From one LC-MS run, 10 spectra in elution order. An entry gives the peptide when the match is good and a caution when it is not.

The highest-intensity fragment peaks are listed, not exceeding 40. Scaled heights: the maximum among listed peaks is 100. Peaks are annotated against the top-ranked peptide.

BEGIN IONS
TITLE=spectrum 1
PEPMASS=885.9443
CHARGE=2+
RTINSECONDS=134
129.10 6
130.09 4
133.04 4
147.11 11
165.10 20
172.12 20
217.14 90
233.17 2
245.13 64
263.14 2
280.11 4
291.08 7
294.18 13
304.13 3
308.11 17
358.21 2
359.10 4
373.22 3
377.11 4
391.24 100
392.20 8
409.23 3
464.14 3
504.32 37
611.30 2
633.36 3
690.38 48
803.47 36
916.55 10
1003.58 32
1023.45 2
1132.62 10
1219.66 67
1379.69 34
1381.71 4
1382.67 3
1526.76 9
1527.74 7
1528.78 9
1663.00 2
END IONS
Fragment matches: 129.10 y1-H2O, 130.09 y1-NH3, 133.04 imm(C(cam)), 147.11 y1, 217.14 a2, 245.13 b2, 280.11 internal FC(cam)-CO, 294.18 y2, 308.11 internal FC(cam), 358.21 internal LPF, 359.10 internal C(cam)SE-H2O, 373.22 y3-H2O, 377.11 internal C(cam)SE, 391.24 y3, 392.20 b3, 464.14 internal C(cam)SES, 504.32 y4, 633.36 y5, 690.38 y6, 803.47 y7, 916.55 y8, 1003.58 y9, 1132.62 y10, 1219.66 y11, 1379.69 y12, 1526.76 y13
Peptide call: MLFC(cam)SESLLGELPFK (firm)
Formula: C81H127N17O23S2
Cleavages seen: 13 of 14

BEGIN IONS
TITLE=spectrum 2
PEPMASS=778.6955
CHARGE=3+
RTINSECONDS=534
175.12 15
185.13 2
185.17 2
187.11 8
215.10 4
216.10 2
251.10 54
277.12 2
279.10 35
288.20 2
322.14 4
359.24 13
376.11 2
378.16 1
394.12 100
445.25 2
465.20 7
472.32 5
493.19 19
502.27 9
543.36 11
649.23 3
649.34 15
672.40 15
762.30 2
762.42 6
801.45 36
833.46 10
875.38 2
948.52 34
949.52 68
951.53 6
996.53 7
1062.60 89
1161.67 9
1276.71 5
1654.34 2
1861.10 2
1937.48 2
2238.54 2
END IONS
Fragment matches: 175.12 y1, 445.25 y5, 502.27 y6, 649.34 y7, 762.30 b6, 762.42 y8, 833.46 y9, 875.38 b7, 996.53 y10
Peptide call: M(ox)DEQELINEGYYAIFGAAGAR (good)
Formula: C102H152N26O35S
Cleavages seen: 9 of 20
Probable co-eluting peptide: DYDVLFEEAIALR, charge 2, m/z 777.40; its peaks: 279.10 b2, 288.20 y2, 359.24 y3, 394.12 b3, 472.32 y4, 493.19 b4, 543.36 y5, 672.40 y6, 801.45 y7, 948.52 y8

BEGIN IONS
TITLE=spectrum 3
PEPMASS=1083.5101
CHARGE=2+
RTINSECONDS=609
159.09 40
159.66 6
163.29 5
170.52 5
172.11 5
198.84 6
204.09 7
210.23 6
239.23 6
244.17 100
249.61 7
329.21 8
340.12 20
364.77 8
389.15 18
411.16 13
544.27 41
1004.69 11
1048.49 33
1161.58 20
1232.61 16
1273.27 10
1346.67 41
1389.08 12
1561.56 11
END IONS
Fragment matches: 159.09 imm(W), 244.17 y2, 389.15 b3, 544.27 y5, 1048.49 y9, 1161.58 y10, 1232.61 y11
Peptide call: WSDLGNFNALFEEVANDPK (good)
Formula: C98H140N24O32
Cleavages seen: 6 of 18

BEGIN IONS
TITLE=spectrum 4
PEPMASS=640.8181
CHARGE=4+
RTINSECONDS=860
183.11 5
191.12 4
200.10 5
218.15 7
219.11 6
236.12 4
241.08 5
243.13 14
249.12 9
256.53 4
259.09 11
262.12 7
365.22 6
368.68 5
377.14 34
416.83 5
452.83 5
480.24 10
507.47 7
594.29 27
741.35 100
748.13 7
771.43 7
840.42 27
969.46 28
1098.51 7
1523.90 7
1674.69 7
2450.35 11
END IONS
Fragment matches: 183.11 y3 2+, 191.12 internal FA-CO, 200.10 b2, 218.15 y2, 219.11 internal FA, 241.08 internal EE-H2O, 243.13 internal IE, 259.09 internal EE, 262.12 internal FN, 365.22 y3, 377.14 internal FND, 480.24 y4, 594.29 y5, 741.35 y6, 771.43 b7, 840.42 y7, 969.46 y8, 1098.51 y9
Peptide call: AQLHHAIMSSSSVIEEVFNDFAK (fair) or AQLHHAIM(ox)SASSVIEEVFNDFAK (speculative)

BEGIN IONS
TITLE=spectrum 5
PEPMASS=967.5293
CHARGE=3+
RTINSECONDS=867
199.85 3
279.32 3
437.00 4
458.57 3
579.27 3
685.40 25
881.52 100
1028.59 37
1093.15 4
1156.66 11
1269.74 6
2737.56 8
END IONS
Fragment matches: 685.40 y6, 881.52 y8, 1028.59 y9, 1156.66 y10, 1269.74 y11
Peptide call: GSIGSMGKPVEGFLVTAIQFPVPIVNSR (tentative) or GSIGSM(ox)GKPIEGFLVAAIQFPVPIVNSR (speculative)

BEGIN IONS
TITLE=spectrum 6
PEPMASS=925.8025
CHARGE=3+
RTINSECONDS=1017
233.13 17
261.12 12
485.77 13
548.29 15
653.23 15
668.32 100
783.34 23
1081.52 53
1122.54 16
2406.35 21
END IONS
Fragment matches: 668.32 b13 2+, 1122.54 b10
Peptide call: YTNTSKSPDKGVGATNGVSHLEANLSK (tentative)

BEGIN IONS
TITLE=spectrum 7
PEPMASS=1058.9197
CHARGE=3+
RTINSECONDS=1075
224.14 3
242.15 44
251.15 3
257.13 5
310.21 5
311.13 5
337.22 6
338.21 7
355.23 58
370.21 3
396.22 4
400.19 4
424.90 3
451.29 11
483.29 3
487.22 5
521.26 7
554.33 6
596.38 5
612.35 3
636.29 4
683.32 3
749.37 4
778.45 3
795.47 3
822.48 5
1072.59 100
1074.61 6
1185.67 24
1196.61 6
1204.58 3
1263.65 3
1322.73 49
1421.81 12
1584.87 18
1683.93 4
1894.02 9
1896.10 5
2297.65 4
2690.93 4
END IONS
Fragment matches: 224.14 b2-H2O, 242.15 b2, 251.15 internal HL, 257.13 internal QQ, 310.21 internal PIV, 337.22 b3-H2O, 338.21 b3-NH3, 355.23 b3, 370.21 internal IQQ, 451.29 b4-NH3, 483.29 internal LIQQ, 521.26 y5, 596.38 b5, 636.29 y6, 749.37 y7, 778.45 b7-NH3, 795.47 b7, 1072.59 y10, 1185.67 y11, 1322.73 y12, 1421.81 y13, 1584.87 y14, 1683.93 y15
Peptide call: QILIQQALGSNDPIVYVHLPIILDETSGK (good)
Formula: C144H236N36O44
Cleavages seen: 13 of 28

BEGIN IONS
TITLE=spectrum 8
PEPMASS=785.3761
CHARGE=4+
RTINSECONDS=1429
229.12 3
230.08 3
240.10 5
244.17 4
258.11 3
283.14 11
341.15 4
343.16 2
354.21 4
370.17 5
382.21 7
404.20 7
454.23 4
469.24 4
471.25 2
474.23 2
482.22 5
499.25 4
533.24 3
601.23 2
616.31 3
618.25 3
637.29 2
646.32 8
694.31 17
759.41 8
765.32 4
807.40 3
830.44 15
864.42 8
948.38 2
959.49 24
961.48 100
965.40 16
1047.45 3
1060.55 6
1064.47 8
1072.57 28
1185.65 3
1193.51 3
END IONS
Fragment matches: 229.12 internal EV, 240.10 internal EQ-H2O, 258.11 internal EQ, 283.14 internal PAN, 341.15 b3, 370.17 y3-NH3, 382.21 internal PANV, 474.23 y4, 601.23 b5-NH3, 618.25 b5, 637.29 y5, 694.31 y6, 765.32 b6, 807.40 y7, 864.42 y8, 948.38 b8-NH3, 961.48 y9, 965.40 b8, 1047.45 b9-NH3, 1060.55 y10, 1064.47 b9, 1193.51 b10
Peptide call: NPENYFAEVEQAAFSPANVVPGIGYSPDR (tentative) or NPENYFAEVEQAAFAPSNVVPGIGYSPDR (speculative)
Probable co-eluting peptide: GVDNLLEALLEC(cam)PK, charge 2, m/z 785.91; its peaks: 244.17 y2, 404.20 y3, 499.25 b5, 533.24 y4, 646.32 y5, 759.41 y6, 830.44 y7, 959.49 y8, 1072.57 y9, 1185.65 y10

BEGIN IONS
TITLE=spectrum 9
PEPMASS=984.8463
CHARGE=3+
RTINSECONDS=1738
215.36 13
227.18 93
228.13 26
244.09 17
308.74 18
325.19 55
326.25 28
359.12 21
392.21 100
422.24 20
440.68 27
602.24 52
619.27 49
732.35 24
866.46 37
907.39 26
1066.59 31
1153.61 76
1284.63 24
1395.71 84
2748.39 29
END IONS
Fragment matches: 227.18 internal II, 228.13 internal IN, 244.09 internal NE, 325.19 internal INP, 359.12 internal DNE, 392.21 y4, 602.24 b5-NH3, 619.27 b5, 732.35 b6, 866.46 y8, 1066.59 y10, 1153.61 y11, 1395.71 y13
Peptide call: IDNEFIINPSTSLLNQSSLDLFVSGTK (good)
Formula: C131H210N32O45
Cleavages seen: 7 of 26

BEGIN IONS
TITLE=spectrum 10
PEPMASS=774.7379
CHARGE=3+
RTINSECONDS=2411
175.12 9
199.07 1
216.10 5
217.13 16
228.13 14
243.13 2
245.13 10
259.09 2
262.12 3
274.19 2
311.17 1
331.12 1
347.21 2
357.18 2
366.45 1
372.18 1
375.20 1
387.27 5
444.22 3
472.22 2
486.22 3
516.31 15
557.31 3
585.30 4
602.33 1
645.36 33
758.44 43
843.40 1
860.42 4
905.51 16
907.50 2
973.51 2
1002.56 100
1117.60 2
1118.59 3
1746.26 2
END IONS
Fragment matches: 175.12 y1, 216.10 a2, 274.19 y2, 357.18 b3, 387.27 y3, 486.22 b4, 516.31 y4
Peptide call: ENLEVEDFFVISDLRELVR (good)
Formula: C104H164N26O34
Cleavages seen: 6 of 18

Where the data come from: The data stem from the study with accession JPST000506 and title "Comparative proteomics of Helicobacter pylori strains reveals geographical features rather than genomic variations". Sample details: organism: Helicobacter pylori. The protease used was trypsin.